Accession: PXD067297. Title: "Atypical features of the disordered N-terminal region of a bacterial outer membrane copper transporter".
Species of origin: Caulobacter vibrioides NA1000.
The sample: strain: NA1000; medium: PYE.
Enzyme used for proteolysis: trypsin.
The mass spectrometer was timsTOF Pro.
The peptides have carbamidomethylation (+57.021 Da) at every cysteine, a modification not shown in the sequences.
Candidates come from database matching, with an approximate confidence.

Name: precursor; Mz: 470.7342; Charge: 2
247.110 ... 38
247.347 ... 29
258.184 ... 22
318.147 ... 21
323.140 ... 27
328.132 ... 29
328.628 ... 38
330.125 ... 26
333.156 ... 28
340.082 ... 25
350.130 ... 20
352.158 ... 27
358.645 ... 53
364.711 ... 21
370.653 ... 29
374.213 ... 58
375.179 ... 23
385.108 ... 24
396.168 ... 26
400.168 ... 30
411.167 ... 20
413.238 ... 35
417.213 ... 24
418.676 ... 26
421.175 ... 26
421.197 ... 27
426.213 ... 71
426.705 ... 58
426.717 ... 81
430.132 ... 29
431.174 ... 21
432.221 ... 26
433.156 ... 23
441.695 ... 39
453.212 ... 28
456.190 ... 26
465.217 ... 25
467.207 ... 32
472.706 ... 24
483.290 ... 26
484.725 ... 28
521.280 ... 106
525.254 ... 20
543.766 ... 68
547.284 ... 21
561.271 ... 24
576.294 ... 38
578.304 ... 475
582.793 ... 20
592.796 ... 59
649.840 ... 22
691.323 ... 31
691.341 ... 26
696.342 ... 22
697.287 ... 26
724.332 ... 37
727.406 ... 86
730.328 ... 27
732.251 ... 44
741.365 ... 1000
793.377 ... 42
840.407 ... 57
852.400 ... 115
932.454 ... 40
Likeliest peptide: AQYGFQAR, high
Mods: none
Formula: C42H61N13O12
Matched intensity: 51%
Bonds covered: 4 of 7
Protein: Heme:hemopexin-binding protein (CCNA_00639, A0A0H3C583)
Position in protein: 233-240
Organism: Caulobacter vibrioides
Neutral mass: 939.454 Da
Ions assigned:
374.213 → y3
521.280 → y4
578.304 → y5
741.365 → y6
561.271 → y5-NH3
724.332 → y6-NH3
852.400 → y7-NH3
426.705 → y7-NH3++
333.156 → int(GFQ)